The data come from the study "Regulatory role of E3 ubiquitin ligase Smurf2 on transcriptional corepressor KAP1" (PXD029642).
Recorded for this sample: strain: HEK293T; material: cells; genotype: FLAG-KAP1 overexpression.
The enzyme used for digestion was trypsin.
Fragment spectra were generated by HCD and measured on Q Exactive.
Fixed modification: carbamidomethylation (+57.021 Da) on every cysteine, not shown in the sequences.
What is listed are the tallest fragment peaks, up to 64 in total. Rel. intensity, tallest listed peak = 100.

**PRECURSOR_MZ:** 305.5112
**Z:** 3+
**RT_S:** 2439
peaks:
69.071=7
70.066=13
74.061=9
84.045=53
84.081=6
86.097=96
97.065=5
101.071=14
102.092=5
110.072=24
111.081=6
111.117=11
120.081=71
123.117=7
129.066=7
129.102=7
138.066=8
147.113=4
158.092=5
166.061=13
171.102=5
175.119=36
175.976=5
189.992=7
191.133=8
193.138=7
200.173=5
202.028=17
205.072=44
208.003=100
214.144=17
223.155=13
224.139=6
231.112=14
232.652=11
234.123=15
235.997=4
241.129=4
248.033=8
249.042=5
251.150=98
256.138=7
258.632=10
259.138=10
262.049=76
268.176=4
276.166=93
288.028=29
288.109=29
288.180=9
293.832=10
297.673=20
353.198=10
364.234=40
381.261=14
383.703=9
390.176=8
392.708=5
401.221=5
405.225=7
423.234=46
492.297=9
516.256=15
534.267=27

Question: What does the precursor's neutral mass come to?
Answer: The calculation (m/z − 1.00728) × 3 returns 913.512 Da.

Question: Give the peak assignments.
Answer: 175.12 = y1 | 276.17 = y2 | 423.23 = y3 | 401.22 = y6++ | 251.15 = b2 | 364.23 = b3 | 492.30 = b4 | 158.09 = y1-NH3 | 259.14 = y2-NH3 | 405.23 = y3-H2O | 534.27 = y4-NH3 | 392.71 = y6-NH3++ | 223.16 = a2 | 74.06 = immonium T | 84.05 = immonium Q-NH3 | 86.10 = immonium L/I | 101.07 = immonium Q | 110.07 = immonium H | 120.08 = immonium F

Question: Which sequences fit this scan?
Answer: LHIQFTR - 0.99

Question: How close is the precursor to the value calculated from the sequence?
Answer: Calc. m/z 305.5117, error -1.8 ppm.

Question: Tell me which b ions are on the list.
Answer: b2, b3 and b4.